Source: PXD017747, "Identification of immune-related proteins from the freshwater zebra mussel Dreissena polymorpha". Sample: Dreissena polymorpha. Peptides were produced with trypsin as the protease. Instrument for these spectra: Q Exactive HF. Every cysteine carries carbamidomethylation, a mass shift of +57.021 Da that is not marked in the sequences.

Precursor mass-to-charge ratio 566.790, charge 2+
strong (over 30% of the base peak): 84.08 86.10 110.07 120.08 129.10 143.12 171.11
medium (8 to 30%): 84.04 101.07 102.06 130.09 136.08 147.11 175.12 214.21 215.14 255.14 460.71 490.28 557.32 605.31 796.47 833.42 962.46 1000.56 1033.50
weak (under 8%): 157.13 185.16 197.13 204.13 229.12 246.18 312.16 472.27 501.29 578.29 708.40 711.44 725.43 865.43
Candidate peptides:
1. VAEDLDTLEK, 99%
Modifications: none
Calculated mass: 1131.5659 Da
Cleavages seen: 6 of 9
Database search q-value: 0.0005
Protein: 4-hydroxyphenylpyruvate dioxygenase (DPMN_100231, A0A9D4LGE7)
Organism: Dreissena polymorpha
Measured neutral mass: 1131.565 Da
Peak annotations:
  84.04 E-H2O immonium
  84.08 K-NH3 immonium
  86.10 L/I immonium
  102.06 E immonium
  129.10 y1-H2O
  130.09 y1-NH3
  143.12 a2
  147.11 y1
  171.11 b2
  197.13 int TL-H2O
  215.14 int TL
  229.12 int DL
  472.27 y4-H2O
  490.28 y4
  605.31 y5
  833.42 y7
  962.46 y8
  1033.50 y9